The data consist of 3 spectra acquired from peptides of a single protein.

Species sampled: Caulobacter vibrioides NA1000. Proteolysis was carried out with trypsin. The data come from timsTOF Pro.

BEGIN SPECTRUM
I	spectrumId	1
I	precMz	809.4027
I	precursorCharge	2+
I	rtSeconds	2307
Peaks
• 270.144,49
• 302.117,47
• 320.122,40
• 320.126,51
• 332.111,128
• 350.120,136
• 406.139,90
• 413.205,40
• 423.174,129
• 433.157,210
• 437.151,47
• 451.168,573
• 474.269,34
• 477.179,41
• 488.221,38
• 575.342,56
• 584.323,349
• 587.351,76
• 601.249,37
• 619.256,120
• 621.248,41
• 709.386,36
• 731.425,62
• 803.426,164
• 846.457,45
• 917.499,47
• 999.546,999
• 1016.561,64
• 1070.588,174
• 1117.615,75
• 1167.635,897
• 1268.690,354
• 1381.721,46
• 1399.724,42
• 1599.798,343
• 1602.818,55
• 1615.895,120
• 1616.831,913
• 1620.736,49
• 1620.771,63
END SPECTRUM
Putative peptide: MSMTPAPVTDIVEAR, confident, 99%
Peak assignments:
474.27 y4
587.35 y5
803.43 y7
999.55 y9
1070.59 y10
1167.64 y11
584.32 y11++
1268.69 y12
1399.72 y13
350.12 b3
451.17 b4
619.26 b6
1381.72 y13-H2O
332.11 b3-H2O
433.16 b4-H2O
601.25 b6-H2O
423.17 a4
270.14 internal TPA
302.12 internal SMT-H2O
320.13 internal SMT
413.21 internal PVTD

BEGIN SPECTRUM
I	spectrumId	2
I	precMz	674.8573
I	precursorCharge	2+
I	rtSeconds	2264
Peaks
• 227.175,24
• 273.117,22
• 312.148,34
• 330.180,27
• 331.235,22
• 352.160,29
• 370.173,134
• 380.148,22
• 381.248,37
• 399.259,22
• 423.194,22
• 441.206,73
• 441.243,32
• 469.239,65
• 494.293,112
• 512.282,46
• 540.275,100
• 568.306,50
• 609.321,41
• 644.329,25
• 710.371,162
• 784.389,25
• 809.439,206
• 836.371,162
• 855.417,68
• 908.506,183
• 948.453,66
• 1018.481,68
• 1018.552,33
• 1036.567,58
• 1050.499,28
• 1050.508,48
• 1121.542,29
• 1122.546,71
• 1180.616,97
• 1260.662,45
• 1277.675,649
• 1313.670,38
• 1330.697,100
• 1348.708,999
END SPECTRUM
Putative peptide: APGSQVVTDYLAK, confident, 99%
Peak assignments:
331.24 y3
494.29 y4
609.32 y5
710.37 y6
809.44 y7
908.51 y8
1036.57 y9
1180.62 y11
1277.68 y12
441.21 b5
540.28 b6
855.42 b9
1018.48 b10
1018.55 y9-H2O
423.19 b5-H2O
512.28 a6
1348.71 parent
273.12 internal GSQ
370.17 internal PGSQ
469.24 internal PGSQV
568.31 internal PGSQVV

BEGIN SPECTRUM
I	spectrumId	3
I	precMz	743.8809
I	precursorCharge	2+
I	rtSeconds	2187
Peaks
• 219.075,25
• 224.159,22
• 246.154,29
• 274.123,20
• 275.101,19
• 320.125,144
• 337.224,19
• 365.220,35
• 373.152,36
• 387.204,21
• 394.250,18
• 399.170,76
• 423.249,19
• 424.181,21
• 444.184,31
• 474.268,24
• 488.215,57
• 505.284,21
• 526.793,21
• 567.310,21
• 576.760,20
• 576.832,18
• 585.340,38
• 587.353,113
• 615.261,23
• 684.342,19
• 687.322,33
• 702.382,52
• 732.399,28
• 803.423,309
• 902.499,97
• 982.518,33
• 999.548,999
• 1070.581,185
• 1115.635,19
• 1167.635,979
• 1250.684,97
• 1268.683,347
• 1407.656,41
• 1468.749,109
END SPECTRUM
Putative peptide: SMTPAPVTDIVEAR, confident, 99%
Peak assignments:
246.15 y2
474.27 y4
587.35 y5
702.38 y6
803.42 y7
902.50 y8
999.55 y9
1070.58 y10
1167.64 y11
1268.68 y12
320.13 b3
488.22 b5
684.34 b7
982.52 y9-NH3
526.79 y10-H2O++
1250.68 y12-H2O
399.17 b4-H2O
365.22 internal PAPV

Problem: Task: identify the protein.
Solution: Aconitate hydratase (acnA, A0A0H3CE29).

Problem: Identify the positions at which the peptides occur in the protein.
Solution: APGSQVVTDYLAK (471-483), MSMTPAPVTDIVEAR (651-665), SMTPAPVTDIVEAR (652-665).

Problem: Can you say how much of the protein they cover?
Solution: The coverage comes to 28 of 895 residues, or 3%.